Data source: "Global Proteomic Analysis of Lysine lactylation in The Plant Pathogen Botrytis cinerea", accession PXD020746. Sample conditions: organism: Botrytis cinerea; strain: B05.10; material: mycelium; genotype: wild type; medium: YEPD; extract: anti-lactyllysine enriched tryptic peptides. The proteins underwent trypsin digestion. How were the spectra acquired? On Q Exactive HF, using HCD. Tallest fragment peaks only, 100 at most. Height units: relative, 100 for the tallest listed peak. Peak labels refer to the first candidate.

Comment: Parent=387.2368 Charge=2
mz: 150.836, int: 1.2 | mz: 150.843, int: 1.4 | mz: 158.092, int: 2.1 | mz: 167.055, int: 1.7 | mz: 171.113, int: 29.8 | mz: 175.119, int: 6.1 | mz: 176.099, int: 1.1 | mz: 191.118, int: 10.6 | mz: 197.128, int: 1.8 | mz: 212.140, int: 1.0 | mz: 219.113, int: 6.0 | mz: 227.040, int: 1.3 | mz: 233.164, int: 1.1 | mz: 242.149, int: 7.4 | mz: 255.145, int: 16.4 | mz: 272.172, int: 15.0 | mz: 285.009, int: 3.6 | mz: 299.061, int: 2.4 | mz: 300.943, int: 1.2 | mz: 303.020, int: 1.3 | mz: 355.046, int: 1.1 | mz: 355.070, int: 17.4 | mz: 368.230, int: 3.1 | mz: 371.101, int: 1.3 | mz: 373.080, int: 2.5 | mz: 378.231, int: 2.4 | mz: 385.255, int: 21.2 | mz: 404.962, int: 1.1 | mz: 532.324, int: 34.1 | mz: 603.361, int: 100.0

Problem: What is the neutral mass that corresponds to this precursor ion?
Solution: M = (m/z − 1.00728) × 2 = 772.459 Da.

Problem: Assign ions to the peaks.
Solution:
* 175.12 = y1 +R
* 272.17 = y2 +P
* 385.26 = y3 +L
* 532.32 = y4 +F
* 603.36 = y5 +A
* 171.11 = b2 +GI
* 242.15 = b3 +A
* 158.09 = y1-NH3
* 255.15 = y2-NH3
* 368.23 = y3-NH3
* 378.23 = precursor-H2O^2+
* 191.12 = internal-AF-CO
* 219.11 = internal-AF

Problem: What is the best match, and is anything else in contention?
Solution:
1. GIAFLPR (95%)